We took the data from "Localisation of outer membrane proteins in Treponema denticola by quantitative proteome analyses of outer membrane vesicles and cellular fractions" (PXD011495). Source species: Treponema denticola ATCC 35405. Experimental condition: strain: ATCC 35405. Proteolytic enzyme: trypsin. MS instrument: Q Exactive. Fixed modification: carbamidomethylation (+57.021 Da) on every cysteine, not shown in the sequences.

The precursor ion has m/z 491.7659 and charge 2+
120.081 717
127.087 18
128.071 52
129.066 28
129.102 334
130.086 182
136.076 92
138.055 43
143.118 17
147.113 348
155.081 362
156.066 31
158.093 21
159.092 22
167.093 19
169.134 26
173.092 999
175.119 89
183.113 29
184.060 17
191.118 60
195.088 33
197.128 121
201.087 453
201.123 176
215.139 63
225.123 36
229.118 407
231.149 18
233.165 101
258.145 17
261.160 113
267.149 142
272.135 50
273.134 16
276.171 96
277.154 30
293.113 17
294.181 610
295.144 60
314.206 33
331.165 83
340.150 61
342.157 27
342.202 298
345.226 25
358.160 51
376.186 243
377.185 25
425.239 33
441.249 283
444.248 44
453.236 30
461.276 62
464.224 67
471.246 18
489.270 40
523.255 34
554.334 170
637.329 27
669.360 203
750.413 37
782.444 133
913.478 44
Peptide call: AEIDLFFK (0.99)
PTMs: none
Elemental formula: C48H71N9O13
Calculated monoisotopic mass: 981.5171 Da
Precursor error: +0.1 ppm
Intensity explained: 77%
Order not fixed by the main ion series: A1-E2
Interpreted peaks: 147.113 [y1], 294.181 [y2], 441.249 [y3], 554.334 [y4], 669.360 [y5], 782.444 [y6], 201.087 [b2], 129.102 [y1-H2O], 130.086 [y1-NH3], 276.171 [y2-H2O], 277.154 [y2-NH3], 173.092 [a2], 201.123 [int. ID-CO], 229.118 [int. ID], 233.165 [int. LF-CO], 261.160 [int. LF], 267.149 [int. FF-CO], 295.144 [int. FF], 340.150 [int. EID-H2O], 342.202 [int. IDL], 358.160 [int. EID], 376.186 [int. DLF], 471.246 [int. EIDL], 489.270 [int. IDLF], 523.255 [int. DLFF], 120.081 [immonium F]